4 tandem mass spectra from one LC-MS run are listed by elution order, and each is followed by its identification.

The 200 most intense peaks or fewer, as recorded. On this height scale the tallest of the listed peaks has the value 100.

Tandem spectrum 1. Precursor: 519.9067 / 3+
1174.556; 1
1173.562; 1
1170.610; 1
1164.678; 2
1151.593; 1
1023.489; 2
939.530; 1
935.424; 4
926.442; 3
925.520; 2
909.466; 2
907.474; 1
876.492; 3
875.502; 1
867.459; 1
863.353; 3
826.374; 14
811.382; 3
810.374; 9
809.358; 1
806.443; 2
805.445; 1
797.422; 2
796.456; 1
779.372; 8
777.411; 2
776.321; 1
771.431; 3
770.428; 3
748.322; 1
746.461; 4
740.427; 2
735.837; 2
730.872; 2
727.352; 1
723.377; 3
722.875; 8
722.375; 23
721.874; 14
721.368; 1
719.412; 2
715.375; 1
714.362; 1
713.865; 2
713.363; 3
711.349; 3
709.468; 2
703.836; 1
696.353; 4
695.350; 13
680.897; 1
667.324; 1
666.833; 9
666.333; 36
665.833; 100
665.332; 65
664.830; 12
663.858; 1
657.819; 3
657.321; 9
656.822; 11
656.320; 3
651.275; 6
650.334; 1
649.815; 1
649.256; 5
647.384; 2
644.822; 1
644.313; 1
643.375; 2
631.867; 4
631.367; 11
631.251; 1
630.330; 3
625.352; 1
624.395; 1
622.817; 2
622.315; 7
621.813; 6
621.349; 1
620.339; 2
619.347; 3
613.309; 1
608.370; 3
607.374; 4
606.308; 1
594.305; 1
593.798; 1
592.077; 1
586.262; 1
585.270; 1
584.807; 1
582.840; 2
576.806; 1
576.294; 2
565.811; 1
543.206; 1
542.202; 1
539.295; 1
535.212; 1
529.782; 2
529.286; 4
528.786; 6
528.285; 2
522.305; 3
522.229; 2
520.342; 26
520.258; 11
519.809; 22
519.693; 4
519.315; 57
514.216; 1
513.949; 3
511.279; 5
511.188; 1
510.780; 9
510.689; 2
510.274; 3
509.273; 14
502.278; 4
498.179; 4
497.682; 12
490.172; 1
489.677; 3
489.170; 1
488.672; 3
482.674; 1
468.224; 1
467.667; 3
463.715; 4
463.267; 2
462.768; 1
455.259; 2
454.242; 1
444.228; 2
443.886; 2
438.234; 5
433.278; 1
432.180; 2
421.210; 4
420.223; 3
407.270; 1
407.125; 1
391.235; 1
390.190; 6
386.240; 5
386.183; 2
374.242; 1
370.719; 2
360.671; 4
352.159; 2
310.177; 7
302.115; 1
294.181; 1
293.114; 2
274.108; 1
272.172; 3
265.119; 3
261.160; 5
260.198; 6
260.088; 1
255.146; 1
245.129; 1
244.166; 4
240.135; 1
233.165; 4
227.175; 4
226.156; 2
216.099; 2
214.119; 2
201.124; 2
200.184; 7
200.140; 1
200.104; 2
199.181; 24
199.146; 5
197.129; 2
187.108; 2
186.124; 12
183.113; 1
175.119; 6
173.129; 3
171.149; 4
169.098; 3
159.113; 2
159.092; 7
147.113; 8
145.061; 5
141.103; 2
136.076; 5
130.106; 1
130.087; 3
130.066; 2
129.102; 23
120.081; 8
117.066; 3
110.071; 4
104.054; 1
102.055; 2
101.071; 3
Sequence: SGDM(+15.99)KNVDWAQYK [fairly confident]
Peak annotations:
- 101.071: Imm-Q
- 104.054: Imm-M
- 117.066: a2
- 129.102: y1-H2O
- 130.087: y1-NH3
- 130.106: y1-H2O+i
- 136.076: Imm-Y
- 145.061: b2
- 147.113: y1
- 159.092: Imm-W
- 260.088: b3
- 310.177: y2
- 407.125: b4
- 420.223: y3-H2O
- 421.210: y3-NH3
- 432.180: b8²⁺
- 438.234: y3
- 509.273: y4
- 510.274: y4+i
- 535.212: b5
- 576.294: y9²⁺
- 631.251: b6-H2O
- 649.256: b6
- 649.815: y10²⁺
- 695.350: y5
- 696.353: y5+i
- 703.836: y12-CH4SO²⁺
- 735.837: y12²⁺
- 748.322: b7
- 810.374: y6
- 811.382: y6+i
- 863.353: b8
- 1023.489: y8
- 1151.593: y9
Further peaks fit a co-eluting peptide: VVVPPKGAAPSAVPAAK (3+, m/z 520.31): b2 199.146, y4 386.240, y7 643.375, y8 740.427, y11 939.530, y13 1164.678

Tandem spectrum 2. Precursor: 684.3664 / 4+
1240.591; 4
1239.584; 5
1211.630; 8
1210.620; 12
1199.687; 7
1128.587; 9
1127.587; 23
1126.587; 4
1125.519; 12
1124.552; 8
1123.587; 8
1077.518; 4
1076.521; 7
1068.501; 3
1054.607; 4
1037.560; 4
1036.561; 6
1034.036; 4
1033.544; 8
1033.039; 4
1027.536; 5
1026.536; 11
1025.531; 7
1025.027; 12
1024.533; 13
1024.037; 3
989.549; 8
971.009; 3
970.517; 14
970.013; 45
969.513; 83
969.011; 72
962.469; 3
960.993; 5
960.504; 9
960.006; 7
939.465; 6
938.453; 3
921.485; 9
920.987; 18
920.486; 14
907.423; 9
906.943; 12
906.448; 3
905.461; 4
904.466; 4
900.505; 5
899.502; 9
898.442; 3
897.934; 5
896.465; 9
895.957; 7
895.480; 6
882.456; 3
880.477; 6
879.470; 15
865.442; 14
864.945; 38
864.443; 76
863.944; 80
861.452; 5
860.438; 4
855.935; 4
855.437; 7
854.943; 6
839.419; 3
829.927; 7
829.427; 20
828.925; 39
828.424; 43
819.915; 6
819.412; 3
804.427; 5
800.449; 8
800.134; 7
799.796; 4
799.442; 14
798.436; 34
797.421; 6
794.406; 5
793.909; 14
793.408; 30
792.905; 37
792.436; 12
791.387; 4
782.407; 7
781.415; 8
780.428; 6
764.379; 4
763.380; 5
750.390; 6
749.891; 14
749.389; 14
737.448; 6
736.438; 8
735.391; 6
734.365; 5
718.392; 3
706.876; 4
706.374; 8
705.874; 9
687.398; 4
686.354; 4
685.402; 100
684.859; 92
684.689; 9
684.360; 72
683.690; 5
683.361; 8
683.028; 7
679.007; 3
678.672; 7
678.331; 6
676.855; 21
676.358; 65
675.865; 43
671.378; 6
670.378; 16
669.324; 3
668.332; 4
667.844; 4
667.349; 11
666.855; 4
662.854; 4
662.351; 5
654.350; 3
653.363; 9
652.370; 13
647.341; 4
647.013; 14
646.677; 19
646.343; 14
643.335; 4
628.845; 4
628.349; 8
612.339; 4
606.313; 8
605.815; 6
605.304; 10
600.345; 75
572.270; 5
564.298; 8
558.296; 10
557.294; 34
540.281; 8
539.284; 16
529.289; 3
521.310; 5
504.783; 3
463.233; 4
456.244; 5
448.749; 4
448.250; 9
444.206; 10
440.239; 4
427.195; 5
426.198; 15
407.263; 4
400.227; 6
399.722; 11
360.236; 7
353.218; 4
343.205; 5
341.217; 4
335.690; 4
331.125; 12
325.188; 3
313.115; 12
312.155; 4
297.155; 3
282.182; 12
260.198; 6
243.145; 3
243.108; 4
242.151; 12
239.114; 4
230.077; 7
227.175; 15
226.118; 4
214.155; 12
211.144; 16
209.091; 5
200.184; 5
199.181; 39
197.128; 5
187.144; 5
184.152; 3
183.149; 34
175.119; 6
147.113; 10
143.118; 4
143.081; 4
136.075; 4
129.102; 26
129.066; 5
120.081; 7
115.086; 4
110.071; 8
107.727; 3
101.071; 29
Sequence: LINDTIQPLAASSSLSSHYSKNFLK [confident]
Peak annotations:
- 101.071: Imm-Q
- 110.071: Imm-H
- 115.086: internal-AA-CO
- 120.081: Imm-F
- 129.102: y1-H2O
- 136.075: Imm-Y
- 143.081: internal-AA
- 147.113: y1
- 183.149: internal-PL-CO
- 184.152: internal-PL-CO+i
- 199.181: a2
- 200.184: a2+i
- 211.144: internal-PL
- 214.155: internal-IQ-CO
- 226.118: internal-QP
- 227.175: b2
- 230.077: internal-ND
- 242.151: internal-IQ
- 243.145: internal-KN
- 260.198: y2
- 282.182: internal-PLA
- 313.115: internal-NDT-H2O
- 331.125: internal-NDT
- 341.217: b3
- 353.218: internal-PLAA
- 407.263: y3
- 444.206: internal-INDT
- 456.244: b4
- 521.310: y4
- 539.284: b5-H2O
- 557.294: b5
- 558.296: b5+i
- 605.815: y10²⁺
- 606.313: y10²⁺+i
- 646.343: y18³⁺
- 646.677: y18³⁺+i
- 647.013: y18³⁺+2i
- 652.370: b6-H2O
- 662.351: y11²⁺
- 662.854: y11²⁺+i
- 670.378: b6
- 671.378: b6+i
- 705.874: y12²⁺
- 706.374: y12²⁺+i
- 706.876: y12²⁺+2i
- 736.438: y6
- 737.448: y6+i
- 749.389: y13²⁺
- 749.891: y13²⁺+i
- 750.390: y13²⁺+2i
- 780.428: b7-H2O
- 781.415: b7-NH3
- 792.905: y14²⁺
- 793.408: y14²⁺+i
- 793.909: y14²⁺+2i
- 794.406: y14²⁺+3i
- 798.436: b7
- 799.442: b7+i
- 800.449: b7+2i
- 819.412: y15-H2O²⁺
- 819.915: y15-NH3²⁺
- 828.424: y15²⁺
- 828.925: y15²⁺+i
- 829.427: y15²⁺+2i
- 829.927: y15²⁺+3i
- 854.943: y16-H2O²⁺
- 855.437: y16-NH3²⁺
- 855.935: y16-NH3²⁺+i
- 863.944: y16²⁺
- 864.443: y16²⁺+i
- 864.945: y16²⁺+2i
- 865.442: y16²⁺+3i
- 895.480: b8
- 899.502: y7
- 900.505: y7+i
- 920.486: y17²⁺
- 920.987: y17²⁺+i
- 921.485: y17²⁺+2i
- 960.006: y18-H2O²⁺
- 960.504: y18-NH3²⁺
- 969.011: y18²⁺
- 969.513: y18²⁺+i
- 970.013: y18²⁺+2i
- 970.517: y18²⁺+3i
- 1024.037: y19-H2O²⁺
- 1024.533: y19-NH3²⁺
- 1025.027: y19-NH3²⁺+i
- 1025.531: y19-NH3²⁺+2i
- 1033.039: y19²⁺
- 1033.544: y19²⁺+i
- 1036.561: y8
- 1037.560: y8+i
- 1123.587: y9
- 1210.620: y10
- 1211.630: y10+i

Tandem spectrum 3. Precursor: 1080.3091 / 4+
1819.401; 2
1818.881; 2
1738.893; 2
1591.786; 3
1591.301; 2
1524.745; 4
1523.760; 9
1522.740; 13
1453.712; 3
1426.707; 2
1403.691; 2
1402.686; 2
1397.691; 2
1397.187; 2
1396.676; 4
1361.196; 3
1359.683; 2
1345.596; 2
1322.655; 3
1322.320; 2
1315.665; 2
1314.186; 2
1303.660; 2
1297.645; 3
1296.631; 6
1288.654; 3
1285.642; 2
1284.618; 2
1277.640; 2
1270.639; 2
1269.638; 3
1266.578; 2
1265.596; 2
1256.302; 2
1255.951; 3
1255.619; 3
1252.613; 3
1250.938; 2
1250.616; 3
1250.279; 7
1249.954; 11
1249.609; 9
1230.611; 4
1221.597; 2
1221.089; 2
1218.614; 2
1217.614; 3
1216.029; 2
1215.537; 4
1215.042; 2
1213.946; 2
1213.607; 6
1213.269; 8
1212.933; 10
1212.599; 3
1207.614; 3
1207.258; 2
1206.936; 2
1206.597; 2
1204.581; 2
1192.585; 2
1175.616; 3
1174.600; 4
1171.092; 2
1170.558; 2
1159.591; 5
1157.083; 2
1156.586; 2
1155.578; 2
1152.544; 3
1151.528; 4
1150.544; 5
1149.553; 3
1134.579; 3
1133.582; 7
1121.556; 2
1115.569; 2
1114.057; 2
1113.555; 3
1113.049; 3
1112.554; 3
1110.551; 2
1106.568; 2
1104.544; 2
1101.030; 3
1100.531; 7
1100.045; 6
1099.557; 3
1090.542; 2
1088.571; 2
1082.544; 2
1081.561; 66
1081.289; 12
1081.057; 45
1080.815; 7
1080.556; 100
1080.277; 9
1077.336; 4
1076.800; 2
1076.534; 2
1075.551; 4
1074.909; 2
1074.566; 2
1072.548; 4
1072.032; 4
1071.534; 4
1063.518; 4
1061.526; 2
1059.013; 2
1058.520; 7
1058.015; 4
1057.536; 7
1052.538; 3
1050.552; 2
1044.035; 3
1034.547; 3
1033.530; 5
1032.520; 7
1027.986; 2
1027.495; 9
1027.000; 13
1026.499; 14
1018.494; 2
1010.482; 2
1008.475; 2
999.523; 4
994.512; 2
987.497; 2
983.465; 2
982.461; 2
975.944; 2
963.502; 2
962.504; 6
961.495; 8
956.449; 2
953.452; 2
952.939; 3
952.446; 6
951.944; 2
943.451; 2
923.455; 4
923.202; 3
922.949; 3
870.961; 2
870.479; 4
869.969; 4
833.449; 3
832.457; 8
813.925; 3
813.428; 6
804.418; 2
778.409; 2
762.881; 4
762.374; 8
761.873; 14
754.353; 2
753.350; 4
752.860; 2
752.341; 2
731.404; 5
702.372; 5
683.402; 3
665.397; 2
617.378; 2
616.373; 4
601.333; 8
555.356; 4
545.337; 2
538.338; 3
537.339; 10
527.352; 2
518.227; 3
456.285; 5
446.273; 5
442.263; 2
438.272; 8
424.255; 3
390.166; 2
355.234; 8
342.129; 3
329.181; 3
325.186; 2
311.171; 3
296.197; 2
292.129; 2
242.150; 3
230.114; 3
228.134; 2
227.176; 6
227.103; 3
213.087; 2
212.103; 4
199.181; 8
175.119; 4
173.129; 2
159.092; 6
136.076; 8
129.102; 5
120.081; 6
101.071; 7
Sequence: IIQTVQPDEIYNLAAQSHVKVSFDVPEYTAETDAVGTLR [fairly confident]
Peak annotations:
- 101.071: Imm-Q
- 120.081: Imm-F
- 136.076: Imm-Y
- 175.119: y1
- 199.181: a2
- 212.103: internal-QT-H2O
- 213.087: internal-PD
- 227.103: internal-PE
- 227.176: b2
- 228.134: internal-VQ
- 230.114: internal-QT
- 242.150: internal-IQ
- 311.171: internal-QTV-H2O
- 325.186: internal-VQP
- 329.181: internal-QTV
- 342.129: internal-PDE
- 355.234: b3
- 390.166: internal-PEY
- 438.272: b4-H2O
- 442.263: internal-IQTV
- 446.273: y4
- 456.285: b4
- 527.352: a5
- 537.339: b5-H2O
- 538.338: b5-H2O+i
- 545.337: y5
- 555.356: b5
- 616.373: y6
- 617.378: y6+i
- 665.397: b6-H2O
- 683.402: b6
- 731.404: y7
- 752.860: y14-H2O²⁺
- 753.350: y14-NH3²⁺
- 761.873: y14²⁺
- 762.374: y14²⁺+i
- 762.881: y14²⁺+2i
- 832.457: y8
- 961.495: y9
- 962.504: y9+i
- 963.502: y9+2i
- 1026.499: y19-H2O²⁺
- 1027.000: y19-H2O²⁺+i
- 1027.495: y19-H2O²⁺+2i
- 1032.520: y10
- 1033.530: y10+i
- 1052.538: b19-NH3²⁺
- 1090.542: y20-H2O²⁺
- 1099.557: y20²⁺
- 1115.569: y11-H2O
- 1133.582: y11
- 1134.579: y11+i
- 1212.599: y33³⁺
- 1212.933: y33³⁺+i
- 1213.269: y33³⁺+2i
- 1213.607: y33³⁺+3i
- 1217.614: y22²⁺
- 1252.613: y23-NH3²⁺
- 1296.631: y12
- 1297.645: y12+i
- 1522.740: y14
- 1591.301: y29²⁺

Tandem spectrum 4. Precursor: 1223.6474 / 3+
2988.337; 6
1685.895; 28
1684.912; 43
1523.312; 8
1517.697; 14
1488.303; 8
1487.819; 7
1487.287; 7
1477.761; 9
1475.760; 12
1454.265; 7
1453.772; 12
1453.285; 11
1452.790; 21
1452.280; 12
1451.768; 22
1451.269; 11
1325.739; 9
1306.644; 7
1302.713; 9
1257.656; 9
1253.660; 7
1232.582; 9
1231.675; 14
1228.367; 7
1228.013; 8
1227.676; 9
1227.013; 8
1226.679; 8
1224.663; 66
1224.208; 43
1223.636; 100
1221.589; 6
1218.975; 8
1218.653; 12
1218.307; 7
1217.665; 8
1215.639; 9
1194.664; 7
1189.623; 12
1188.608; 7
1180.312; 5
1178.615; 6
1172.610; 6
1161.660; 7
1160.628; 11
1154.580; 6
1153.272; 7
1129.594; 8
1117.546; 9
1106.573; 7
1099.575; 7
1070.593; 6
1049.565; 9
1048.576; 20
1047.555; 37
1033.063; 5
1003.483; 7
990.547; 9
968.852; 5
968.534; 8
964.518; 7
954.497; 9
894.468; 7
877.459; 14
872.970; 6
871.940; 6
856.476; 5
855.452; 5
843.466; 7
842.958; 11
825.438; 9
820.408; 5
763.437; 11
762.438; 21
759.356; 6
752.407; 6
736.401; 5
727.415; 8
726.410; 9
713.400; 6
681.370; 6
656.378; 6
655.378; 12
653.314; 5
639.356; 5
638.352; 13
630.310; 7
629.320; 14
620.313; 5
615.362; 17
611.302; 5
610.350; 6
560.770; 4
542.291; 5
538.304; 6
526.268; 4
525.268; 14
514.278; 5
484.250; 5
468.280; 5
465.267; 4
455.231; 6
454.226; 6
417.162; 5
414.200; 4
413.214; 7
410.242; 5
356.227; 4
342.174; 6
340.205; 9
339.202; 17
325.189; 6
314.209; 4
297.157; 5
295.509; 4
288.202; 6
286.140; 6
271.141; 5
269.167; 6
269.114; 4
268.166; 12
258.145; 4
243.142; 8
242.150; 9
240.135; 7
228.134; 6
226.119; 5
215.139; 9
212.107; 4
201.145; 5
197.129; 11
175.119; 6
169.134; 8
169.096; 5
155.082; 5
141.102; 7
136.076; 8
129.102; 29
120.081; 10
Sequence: VLTAEDPVEYDIDGIIQIPINEAIGLDFPMVLR [confident]
Peak annotations:
- 120.081: Imm-F
- 136.076: Imm-Y
- 175.119: y1
- 242.150: internal-AIG
- 286.140: internal-IDG
- 288.202: y2
- 314.209: b3
- 325.189: internal-PIN
- 339.202: internal-QIP
- 417.162: internal-TAED
- 454.226: internal-PINE
- 514.278: b5
- 525.268: internal-PINEA
- 526.268: internal-PINEA+i
- 611.302: b6-H2O
- 615.362: y5
- 629.320: b6
- 638.352: internal-PINEAI
- 639.356: internal-PINEAI+i
- 762.438: y6
- 763.437: y6+i
- 825.438: b8
- 842.958: y15²⁺
- 843.466: y15²⁺+i
- 877.459: y7
- 954.497: b9
- 990.547: y8
- 1047.555: y9
- 1117.546: b10
- 1160.628: y10
- 1223.636: precursor³⁺
- 1231.675: y11
- 1232.582: b11
- 1517.697: b14
- 1684.912: y15

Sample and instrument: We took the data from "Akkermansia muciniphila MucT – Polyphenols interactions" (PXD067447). Sample species: Akkermansia muciniphila ATCC BAA-835. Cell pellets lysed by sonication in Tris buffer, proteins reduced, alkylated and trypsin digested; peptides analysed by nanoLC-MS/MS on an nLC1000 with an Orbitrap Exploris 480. Sample details: strain: MucT (ATCC BAA-835); material: cells; medium: basal medium; treatment: vehicle control; time: 12 h. Protease for the digest: trypsin. Fragmentation: HCD; instrument: Orbitrap Exploris 480.